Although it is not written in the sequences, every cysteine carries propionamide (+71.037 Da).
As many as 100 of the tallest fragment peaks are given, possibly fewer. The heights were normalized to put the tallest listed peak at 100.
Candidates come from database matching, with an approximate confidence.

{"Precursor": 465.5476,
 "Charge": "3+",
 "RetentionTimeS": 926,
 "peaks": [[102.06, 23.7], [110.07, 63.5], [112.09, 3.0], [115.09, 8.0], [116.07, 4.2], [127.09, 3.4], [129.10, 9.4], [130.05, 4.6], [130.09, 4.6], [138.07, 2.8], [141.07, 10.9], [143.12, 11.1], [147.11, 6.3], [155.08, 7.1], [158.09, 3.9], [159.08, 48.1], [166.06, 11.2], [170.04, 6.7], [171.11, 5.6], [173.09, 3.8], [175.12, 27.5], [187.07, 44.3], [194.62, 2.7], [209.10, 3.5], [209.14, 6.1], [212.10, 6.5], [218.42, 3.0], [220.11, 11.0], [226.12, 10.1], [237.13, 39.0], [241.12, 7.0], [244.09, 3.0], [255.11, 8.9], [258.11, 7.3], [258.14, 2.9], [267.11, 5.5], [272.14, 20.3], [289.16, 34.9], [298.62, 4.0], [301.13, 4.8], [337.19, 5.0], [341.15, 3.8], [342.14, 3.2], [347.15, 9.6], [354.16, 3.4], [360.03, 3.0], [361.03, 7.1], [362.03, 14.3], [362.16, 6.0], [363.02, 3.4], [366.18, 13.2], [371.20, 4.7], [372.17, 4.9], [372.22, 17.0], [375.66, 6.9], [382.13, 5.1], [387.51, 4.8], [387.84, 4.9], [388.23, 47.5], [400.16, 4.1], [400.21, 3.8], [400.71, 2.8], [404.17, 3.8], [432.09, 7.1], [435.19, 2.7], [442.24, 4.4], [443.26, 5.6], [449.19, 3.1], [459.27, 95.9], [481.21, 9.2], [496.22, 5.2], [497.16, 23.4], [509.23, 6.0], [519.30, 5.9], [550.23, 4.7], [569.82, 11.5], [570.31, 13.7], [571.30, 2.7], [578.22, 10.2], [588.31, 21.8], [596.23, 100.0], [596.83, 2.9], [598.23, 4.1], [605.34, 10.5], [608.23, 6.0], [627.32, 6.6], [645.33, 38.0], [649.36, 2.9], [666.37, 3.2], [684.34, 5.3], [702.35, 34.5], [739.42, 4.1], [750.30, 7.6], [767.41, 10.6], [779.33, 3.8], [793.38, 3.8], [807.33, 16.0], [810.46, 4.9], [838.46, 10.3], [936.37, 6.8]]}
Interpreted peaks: 175.12 y1 +R, 289.16 y2 +N, 388.23 y3 +V, 194.62 y3++, 459.27 y4 +A, 588.31 y5 +E, 645.33 y6 +G, 702.35 y7 +G, 237.13 b2 +VH, 366.18 b3 +E, 481.21 b4 +D, 596.23 b5 +D, 298.62 b5++, 347.15 b6++ +P, 750.30 b7 +G, 375.66 b7++, 807.33 b8 +G, 404.17 b8++, 936.37 b9 +E, 158.09 y1-NH3, 272.14 y2-NH3, 371.20 y3-NH3, 442.24 y4-NH3, 627.32 y6-H2O, 684.34 y7-H2O, 578.22 b5-H2O, 209.14 a2, 779.33 a8, 127.09 internal PG-CO, 143.12 internal AV-CO, 155.08 internal PG, 159.08 internal GE-CO, 171.11 internal AV, 187.07 internal GE, 212.10 internal PGG, 244.09 internal GGE, 258.11 internal GEA, 267.11 internal HE, 341.15 internal PGGE, 382.13 internal HED, 497.16 internal HEDD, 102.06 immonium E, 110.07 immonium H, 112.09 immonium R-NH3
Call: VHEDDPGGEAVNR [99%]
Molecular formula: C56H87N19O23 | Precursor error: -0.9 ppm | Share of listed intensity explained: 71% | Bonds covered: 11 of 12 | Measured neutral mass: 1393.621 Da | Stretches of unproven order: V1-H2

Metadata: The proteins were cleaved with trypsin. Data acquired on Q Exactive.